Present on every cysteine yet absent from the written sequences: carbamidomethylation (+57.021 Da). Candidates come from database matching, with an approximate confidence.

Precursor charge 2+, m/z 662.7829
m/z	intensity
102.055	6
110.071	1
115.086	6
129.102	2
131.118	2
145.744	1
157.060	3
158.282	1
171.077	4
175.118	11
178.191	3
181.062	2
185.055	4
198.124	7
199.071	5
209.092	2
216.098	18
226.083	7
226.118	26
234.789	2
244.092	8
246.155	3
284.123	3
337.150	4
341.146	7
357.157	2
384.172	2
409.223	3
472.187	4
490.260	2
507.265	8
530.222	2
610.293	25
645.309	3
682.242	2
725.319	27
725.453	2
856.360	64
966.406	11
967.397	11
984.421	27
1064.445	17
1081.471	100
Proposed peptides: {"NEPQMDSNYAR": "almost certain, 99%"}
Calculated mass: 1323.5514 Da
Precursor mass error: -0.1 ppm
Bonds covered: 7 of 10
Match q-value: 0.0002
Order taken from the database: N1-E2, S7-Y9
Assigned peaks: 102.055 imm E; 175.118 y1; 198.124 PQ-CO internal; 216.098 a2; 226.083 b2-H2O; 226.118 PQ internal; 244.092 b2; 246.155 y2; 341.146 b3; 357.157 PQM internal; 472.187 PQMD internal; 610.293 y5; 725.319 y6; 856.360 y7; 966.406 y8-H2O; 967.397 y8-NH3; 984.421 y8; 1064.445 y9-NH3; 1081.471 y9

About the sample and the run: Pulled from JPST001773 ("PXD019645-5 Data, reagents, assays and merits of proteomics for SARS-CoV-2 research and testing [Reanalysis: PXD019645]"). Digestion was done with trypsin. Acquired on Orbitrap Fusion Lumos.